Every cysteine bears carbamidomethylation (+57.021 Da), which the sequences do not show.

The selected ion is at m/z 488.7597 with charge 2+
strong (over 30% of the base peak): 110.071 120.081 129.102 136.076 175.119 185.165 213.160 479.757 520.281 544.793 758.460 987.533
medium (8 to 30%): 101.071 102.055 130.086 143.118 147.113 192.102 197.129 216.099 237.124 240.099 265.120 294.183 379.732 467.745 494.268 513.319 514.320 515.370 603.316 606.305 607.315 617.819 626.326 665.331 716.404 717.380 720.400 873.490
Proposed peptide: QQLSPEFK (confidence 0.99)
PTMs: none
Calculated mass: 975.5025 Da
Precursor error: +2.4 ppm
Matched intensity: 31%
Cleavages seen: 5 of 7
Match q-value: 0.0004
Order taken from the database: P5-E6
Matched peaks:
m/z 147.113: y1
m/z 294.183: y2
m/z 520.281: y4
m/z 607.315: y5
m/z 720.400: y6
m/z 129.102: y1-H2O
m/z 130.086: y1-NH3
m/z 240.099: b2-NH3
m/z 665.331: b6-H2O
m/z 101.071: a1
m/z 479.757: prec-H2O++
m/z 102.055: immonium E
m/z 120.081: immonium F

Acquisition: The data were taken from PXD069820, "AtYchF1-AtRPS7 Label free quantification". Species: Arabidopsis thaliana. Sample conditions: material: whole seedlings; time: 11 days old. Digested with trypsin. Recorded with HCD fragmentation (instrument: Orbitrap Fusion Lumos).